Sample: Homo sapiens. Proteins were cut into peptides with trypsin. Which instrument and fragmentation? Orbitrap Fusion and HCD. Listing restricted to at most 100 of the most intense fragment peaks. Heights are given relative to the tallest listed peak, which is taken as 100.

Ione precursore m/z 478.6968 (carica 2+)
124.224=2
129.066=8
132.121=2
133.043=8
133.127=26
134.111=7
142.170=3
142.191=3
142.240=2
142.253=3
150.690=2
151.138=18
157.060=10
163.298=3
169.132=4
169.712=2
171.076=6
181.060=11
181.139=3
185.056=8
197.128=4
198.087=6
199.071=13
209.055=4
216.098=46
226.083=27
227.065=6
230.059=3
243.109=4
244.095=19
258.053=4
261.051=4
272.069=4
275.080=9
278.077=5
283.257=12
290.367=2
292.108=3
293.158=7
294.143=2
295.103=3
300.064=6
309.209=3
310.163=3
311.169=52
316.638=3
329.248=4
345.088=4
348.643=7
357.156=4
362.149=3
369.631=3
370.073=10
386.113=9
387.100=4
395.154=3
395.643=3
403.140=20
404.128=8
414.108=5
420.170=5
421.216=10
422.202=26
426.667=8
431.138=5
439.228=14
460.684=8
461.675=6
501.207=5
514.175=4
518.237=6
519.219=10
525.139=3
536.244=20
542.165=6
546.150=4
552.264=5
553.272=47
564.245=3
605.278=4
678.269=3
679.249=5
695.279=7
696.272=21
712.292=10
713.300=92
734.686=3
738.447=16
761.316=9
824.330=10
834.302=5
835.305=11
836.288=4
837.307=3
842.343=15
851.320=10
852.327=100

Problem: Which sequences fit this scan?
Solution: NEC[Carbamidomethyl]NQC[Carbamidomethyl]K[Label:2H(4)] (0.99)

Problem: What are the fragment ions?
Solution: 713.300 -> y5, 311.169 -> y2, 553.272 -> y4, 216.098 -> a2, 226.083 -> b2-18, 422.202 -> y3-17, 133.127 -> y1-18, 696.272 -> y5-17, 403.140 -> int(C[Carbamidomethyl]NQ), 536.244 -> y4-17, 244.095 -> b2, 151.138 -> y1, 842.343 -> y6, 439.228 -> y3, 421.216 -> y3-18, 824.330 -> y6-18, 386.113 -> b3-18, 275.080 -> int(C[Carbamidomethyl]N), 404.128 -> b3, 133.043 -> imm(C(cam)), 293.158 -> y2-18, 134.111 -> y1-17, 348.643 -> y5-17^2+, 227.065 -> b2-17, 387.100 -> b3-17, 357.156 -> y5^2+, 243.109 -> int(NQ), 294.143 -> y2-17